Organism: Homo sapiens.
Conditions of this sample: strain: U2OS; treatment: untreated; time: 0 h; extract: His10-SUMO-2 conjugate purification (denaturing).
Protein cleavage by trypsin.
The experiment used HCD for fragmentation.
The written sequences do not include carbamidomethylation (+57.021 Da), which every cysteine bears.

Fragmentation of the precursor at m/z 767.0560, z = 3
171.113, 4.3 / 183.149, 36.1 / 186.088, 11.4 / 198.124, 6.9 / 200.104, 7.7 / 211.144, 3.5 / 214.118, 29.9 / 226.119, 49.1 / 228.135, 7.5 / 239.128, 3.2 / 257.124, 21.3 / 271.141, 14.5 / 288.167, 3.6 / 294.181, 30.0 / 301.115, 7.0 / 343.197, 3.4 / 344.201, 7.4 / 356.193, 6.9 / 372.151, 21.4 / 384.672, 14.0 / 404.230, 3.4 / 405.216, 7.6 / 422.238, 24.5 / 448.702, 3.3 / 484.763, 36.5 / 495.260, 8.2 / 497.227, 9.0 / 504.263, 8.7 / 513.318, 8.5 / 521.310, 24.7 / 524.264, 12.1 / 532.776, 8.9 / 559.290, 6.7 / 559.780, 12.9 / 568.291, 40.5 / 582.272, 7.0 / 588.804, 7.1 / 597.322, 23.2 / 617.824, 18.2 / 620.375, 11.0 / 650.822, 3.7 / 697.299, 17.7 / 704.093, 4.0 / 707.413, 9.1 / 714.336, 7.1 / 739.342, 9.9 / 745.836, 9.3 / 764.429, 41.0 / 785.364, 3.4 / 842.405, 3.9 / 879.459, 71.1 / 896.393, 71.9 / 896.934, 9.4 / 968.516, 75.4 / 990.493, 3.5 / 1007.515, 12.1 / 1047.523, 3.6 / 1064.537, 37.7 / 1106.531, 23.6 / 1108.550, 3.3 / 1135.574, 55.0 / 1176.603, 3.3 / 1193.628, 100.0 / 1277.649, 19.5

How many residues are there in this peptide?
The peptide has 21 residues.

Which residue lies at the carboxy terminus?
K (lysine).

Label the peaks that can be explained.
294.181  y2
422.238  y3
521.310  y4
620.375  y5
707.413  y6
764.429  y7
879.459  y8
1007.515  y9
504.263  y9^2+
1064.537  y10
532.776  y10^2+
1135.574  y11
568.291  y11^2+
617.824  y12^2+
404.230  y3-H2O
405.216  y3-NH3
990.493  y9-NH3
495.260  y9-H2O^2+
559.290  y11-H2O^2+
559.780  y11-NH3^2+
1047.523  b9-H2O
524.264  b9-H2O^2+
228.135  internal VAG
257.124  internal AGQ
301.115  internal GQD
343.197  internal GSVV
356.193  internal VAGQ
372.151  internal AGQD

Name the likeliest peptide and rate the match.
TENDHINLKVAGQDGSVVQFK - 90%